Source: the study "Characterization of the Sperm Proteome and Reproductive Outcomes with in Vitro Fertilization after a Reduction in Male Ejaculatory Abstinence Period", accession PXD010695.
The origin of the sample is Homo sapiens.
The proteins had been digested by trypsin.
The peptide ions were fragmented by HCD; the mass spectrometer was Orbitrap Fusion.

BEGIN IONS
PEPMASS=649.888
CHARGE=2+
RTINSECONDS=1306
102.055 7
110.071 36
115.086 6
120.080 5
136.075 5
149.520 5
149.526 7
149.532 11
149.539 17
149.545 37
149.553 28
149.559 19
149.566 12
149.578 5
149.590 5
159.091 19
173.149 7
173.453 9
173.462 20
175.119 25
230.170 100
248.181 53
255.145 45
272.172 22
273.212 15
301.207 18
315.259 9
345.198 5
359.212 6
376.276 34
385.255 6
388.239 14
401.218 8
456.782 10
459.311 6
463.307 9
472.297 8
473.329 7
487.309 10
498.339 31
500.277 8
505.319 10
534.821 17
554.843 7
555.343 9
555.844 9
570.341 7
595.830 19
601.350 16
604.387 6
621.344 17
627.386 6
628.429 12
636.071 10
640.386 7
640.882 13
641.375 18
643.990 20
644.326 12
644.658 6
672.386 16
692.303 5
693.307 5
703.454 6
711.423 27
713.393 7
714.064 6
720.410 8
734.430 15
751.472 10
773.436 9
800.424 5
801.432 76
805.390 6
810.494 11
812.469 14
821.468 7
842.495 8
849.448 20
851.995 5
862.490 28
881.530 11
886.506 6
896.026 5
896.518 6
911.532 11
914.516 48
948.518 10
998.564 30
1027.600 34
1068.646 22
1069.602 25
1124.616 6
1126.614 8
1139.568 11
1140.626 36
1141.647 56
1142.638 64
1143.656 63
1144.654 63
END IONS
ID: [+229.1629]-ASVNAELLPR
Confidence: 99%
Mods: a TMT 6/10/11-plex tag on the N-terminus; Matched intensity: 34%; Source protein: MYCBP-associated protein (MYCBPAP, Q8TBZ2); Order taken from the database: none
Identified fragments: 102.055 Imm-E, 175.119 y1, 230.170 intact tag, 255.145 y2-NH3, 272.172 y2, 273.212 a1, 301.207 b1, 385.255 y3, 388.239 b2, 459.311 a3, 487.309 b3, 498.339 y4, 601.350 b4, 627.386 y5, 640.882 parent-H2O^2, 641.375 parent-NH3^2, 672.386 b5, 773.436 a6, 801.432 b6, 812.469 y7, 911.532 y8, 914.516 b7, 998.564 y9, 1027.600 b8